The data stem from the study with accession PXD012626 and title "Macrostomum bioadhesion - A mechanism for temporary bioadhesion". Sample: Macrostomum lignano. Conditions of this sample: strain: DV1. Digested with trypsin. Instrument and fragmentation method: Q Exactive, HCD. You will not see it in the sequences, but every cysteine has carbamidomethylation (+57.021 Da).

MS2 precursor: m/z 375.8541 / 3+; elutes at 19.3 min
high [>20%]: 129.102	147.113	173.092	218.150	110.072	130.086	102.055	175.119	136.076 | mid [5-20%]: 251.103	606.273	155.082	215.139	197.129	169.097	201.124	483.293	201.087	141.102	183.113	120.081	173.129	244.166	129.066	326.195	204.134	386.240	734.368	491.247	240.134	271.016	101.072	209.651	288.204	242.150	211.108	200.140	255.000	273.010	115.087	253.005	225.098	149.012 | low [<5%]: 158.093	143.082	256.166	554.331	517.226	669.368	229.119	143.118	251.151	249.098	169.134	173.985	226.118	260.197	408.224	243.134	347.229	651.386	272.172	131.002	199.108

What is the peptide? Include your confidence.
LDYKDGTDAK
Conf.: very strong, 99%

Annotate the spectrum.
147.113 (y1); 218.150 (y2); 491.247 (y5); 606.273 (y6); 734.368 (y7); 229.119 (b2); 129.102 (y1-H2O); 130.086 (y1-NH3); 200.140 (y2-H2O); 211.108 (b2-H2O); 201.124 (a2); 136.076 (imm. Y)

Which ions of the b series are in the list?
b2.

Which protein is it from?
Secreted protein (A0A1I8IYT8), residues 141 to 150 (not unique: other genes encoding it, 1).